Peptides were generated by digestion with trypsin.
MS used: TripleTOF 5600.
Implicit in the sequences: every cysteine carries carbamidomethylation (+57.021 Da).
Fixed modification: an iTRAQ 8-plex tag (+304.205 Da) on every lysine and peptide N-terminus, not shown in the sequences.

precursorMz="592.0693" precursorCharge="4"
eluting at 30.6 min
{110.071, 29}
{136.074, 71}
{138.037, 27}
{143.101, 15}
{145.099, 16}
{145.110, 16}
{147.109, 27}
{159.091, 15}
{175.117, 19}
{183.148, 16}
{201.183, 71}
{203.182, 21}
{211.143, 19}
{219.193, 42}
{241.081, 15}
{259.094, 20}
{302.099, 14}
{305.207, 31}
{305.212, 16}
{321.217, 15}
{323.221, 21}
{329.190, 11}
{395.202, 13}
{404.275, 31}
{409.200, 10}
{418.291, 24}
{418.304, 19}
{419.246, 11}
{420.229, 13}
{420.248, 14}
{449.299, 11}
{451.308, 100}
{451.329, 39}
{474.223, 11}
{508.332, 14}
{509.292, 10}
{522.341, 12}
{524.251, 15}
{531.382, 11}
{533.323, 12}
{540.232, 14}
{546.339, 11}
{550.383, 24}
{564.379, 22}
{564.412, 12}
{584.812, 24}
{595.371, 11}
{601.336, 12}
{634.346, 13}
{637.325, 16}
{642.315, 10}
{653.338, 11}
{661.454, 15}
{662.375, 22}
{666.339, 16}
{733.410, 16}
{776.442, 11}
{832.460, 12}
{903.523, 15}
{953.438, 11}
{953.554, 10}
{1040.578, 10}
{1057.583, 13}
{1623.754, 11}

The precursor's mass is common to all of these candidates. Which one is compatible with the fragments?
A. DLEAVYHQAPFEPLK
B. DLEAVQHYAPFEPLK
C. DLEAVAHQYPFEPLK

The answer is DLEAVAHQYPFEPLK, option C. Matched b and y ion counts: 7 for A, 7 for B and 10 for C.

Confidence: confident
Peak annotations: 564.412 y2, 661.454 y3, 533.323 b2, 662.375 b3, 733.410 b4, 832.460 b5, 903.523 b6, 1040.578 b7, 584.812 b8 2+, 666.339 b9 2+, 509.292 y6-NH3 2+, 110.071 immonium H, 136.074 immonium Y, 305.212 tag ion